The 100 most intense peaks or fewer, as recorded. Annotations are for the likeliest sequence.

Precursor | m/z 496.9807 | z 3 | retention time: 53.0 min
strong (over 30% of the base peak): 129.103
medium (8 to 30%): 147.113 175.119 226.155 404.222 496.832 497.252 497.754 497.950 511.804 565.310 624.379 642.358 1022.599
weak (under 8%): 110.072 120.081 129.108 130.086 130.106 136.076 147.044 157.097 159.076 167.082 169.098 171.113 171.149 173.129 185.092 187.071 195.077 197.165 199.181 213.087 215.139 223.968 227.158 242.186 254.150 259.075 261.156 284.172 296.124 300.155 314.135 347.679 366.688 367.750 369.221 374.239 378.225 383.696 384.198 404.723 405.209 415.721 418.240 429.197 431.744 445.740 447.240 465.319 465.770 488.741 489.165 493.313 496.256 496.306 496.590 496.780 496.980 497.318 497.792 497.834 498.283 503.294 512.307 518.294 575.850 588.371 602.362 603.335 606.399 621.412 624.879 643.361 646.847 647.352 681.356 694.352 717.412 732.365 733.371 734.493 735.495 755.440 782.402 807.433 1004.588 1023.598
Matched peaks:
ion	m/z
y1 +K	147.113
y2 +H	284.172
y6	642.358
y7 +I	755.440
y7^2+	378.225
y10 +PAV	1022.599
y10^2+	511.804
y11^2+ +K	575.850
y12^2+ +P	624.379
b2 +IK	242.186
b7	734.493
b7^2+	367.750
y1-H2O	129.103
y1-NH3	130.086
y7-H2O^2+	369.221
y10-H2O	1004.588
y10-NH3^2+	503.294
precursor^3+	496.980
int. PKPAV	493.313
int. PKPAVI	606.399
immonium H	110.072
y1-H2O isotope	130.106
y10^2+ isotope	512.307
y12^2+ isotope	624.879
y6 isotope	643.361
b7 isotope	735.495
y10 isotope	1023.598
Candidates: {"IKPKPAVIGTSIHK": "99%"}
Modified residues: none | Chemical formula: C69H121N19O17 | Calculated monoisotopic mass: 1487.9188 Da | Precursor error: +1.0 ppm | Cleavages seen: 7 of 13 | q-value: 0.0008 | From protein: LD40262p (p190, Q7JQY8) | Residues: 353-366 | Organism: Drosophila melanogaster | Observed mass: 1487.920 Da | Residues whose order the peaks leave open: I1-K2, P5-V7, G9-I12

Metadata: Taxon: Drosophila melanogaster. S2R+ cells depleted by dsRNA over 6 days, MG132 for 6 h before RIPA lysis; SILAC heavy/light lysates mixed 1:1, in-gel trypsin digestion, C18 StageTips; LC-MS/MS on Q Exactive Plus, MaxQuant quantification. The proteins had been digested by trypsin. Spectra were acquired by HCD fragmentation; the instrument was Q Exactive Plus.